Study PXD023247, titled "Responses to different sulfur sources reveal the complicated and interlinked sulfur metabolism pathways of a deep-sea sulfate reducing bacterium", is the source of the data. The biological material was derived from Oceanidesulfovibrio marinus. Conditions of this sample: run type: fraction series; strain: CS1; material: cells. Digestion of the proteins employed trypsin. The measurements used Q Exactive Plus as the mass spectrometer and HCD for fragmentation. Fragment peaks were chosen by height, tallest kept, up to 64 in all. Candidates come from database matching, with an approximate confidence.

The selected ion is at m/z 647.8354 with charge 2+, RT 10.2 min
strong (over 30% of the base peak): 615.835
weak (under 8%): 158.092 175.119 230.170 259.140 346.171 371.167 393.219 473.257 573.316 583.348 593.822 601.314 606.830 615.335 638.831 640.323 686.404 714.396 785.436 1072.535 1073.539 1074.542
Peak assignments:
y(1) +R	175.119
b(3) +(tmt)-GGE	473.257
b(4) +Q	601.314
b(5) +I	714.396
b(6) +A	785.436
y(1)-NH3	158.092
y(2)-NH3	259.140
y(3)-NH3	346.171
a(4)	573.316
a(5)	686.404
precursor-CH4SO^2	615.835
precursor-H2O^2	638.831
whole tag	230.170
Match: (tmt)-GGEQIAM(ox)STR [fairly high]
Chemical formula: C49[13C]4H92N15[15N]O19S
Theoretical neutral mass: 1293.6550 Da
Share of listed intensity explained: 88%
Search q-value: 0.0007
From protein: Arginine--tRNA ligase (argS, A0ABX6NAA8)
Residues: 375-384
Protein's organism: Oceanidesulfovibrio marinus
Order not fixed by the main ion series: G1-E3, M7-T9